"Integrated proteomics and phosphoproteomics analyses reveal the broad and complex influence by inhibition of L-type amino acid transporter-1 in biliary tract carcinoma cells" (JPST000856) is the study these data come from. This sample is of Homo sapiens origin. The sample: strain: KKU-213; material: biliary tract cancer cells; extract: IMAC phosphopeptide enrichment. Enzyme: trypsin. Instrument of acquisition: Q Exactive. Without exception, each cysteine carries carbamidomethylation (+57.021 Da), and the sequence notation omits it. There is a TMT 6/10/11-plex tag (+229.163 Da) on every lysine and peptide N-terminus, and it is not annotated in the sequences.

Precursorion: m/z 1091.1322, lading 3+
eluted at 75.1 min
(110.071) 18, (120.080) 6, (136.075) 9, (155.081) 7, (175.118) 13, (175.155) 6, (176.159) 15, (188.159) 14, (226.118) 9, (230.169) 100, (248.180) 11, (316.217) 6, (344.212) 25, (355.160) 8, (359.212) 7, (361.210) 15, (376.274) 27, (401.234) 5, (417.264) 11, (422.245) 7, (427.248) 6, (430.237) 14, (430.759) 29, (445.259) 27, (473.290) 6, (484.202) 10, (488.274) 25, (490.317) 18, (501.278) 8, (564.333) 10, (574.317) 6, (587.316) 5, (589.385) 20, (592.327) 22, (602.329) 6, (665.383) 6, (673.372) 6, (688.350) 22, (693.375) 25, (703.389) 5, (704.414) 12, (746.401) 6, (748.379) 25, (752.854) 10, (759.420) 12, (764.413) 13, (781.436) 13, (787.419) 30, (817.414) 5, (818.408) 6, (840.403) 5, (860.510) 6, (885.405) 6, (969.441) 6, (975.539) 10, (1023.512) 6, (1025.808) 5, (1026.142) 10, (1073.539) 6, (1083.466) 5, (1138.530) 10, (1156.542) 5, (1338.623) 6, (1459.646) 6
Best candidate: MPETVPQEEM(ox)PGPPLNS(ph)ES(ph)GEEAPTGR [0.90]
Molecular formula: C127[13C]4H210N33[15N]O55P2S2 | Calculated mass: 3270.3702 Da | Precursor mass error: +1.4 ppm | Bond coverage: 6 of 26 | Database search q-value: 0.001 | From protein: DNA-directed RNA polymerase I subunit RPA34 (POLR1G, O15446) | Protein positions: 472-498 | Neutral mass: 3270.375 Da | Stretches of unproven order: P2-T4, P6-E22, P24-G26
Assignments: y1+ (175.118) | whole tag (230.169) | b1+ (361.210) | y4+ (430.237) | y5+ (501.278) | b4+ (688.350) | a5+ (759.420) | b5+ (787.419) | y9-H3PO4+ (885.405)